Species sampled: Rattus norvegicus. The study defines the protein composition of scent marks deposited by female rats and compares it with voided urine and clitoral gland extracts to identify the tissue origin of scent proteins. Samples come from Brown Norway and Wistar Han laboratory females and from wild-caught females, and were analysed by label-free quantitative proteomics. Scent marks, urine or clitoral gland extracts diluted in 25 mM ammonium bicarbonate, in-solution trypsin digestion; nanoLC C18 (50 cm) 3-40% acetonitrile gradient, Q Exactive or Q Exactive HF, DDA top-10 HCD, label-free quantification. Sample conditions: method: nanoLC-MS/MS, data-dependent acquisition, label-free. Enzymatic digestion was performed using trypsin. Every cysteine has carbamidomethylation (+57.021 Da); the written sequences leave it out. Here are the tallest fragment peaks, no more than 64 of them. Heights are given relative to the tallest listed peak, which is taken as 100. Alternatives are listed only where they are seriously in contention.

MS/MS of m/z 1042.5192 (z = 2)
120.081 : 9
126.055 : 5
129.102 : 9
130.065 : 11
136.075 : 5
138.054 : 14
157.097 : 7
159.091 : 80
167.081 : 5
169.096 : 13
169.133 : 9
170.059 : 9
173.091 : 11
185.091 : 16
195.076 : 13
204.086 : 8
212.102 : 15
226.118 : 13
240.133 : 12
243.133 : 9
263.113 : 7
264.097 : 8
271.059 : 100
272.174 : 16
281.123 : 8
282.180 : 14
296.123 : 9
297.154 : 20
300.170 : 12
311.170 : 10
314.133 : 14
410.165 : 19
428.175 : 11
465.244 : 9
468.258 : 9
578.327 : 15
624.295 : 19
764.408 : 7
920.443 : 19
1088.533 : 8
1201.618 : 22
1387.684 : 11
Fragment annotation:
212.102: b2 +NP
428.175: b4 +SE
624.295: b6 +PV
920.443: b9 +PQA
1088.533: b11 +PA
1201.618: b12 +L
1387.684: b13 +W
195.076: b2-NH3
281.123: b3-H2O
410.165: b4-H2O
240.133: int. APA
282.180: int. PAL
296.123: int. PSE-H2O
297.154: int. PQA
314.133: int. PSE
465.244: int. PQAPA
468.258: int. PALW
578.327: int. PQAPAL
136.075: imm(Y)
159.091: imm(W)
Proposed peptide: NPSEPVPQAPALWIETTAY [90%]
PTMs: none
Formula: C96H142N22O30
Calculated monoisotopic mass: 2083.0262 Da
Precursor mass error: -1.1 ppm
Matched intensity: 52%
Bonds covered: 7 of 18
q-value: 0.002
Precursor neutral mass: 2083.024 Da
Cleavage: one end was not made by the enzyme
Order taken from the database: N1-P2, S3-E4, P5-V6, P7-A9, P10-A11, I14-Y19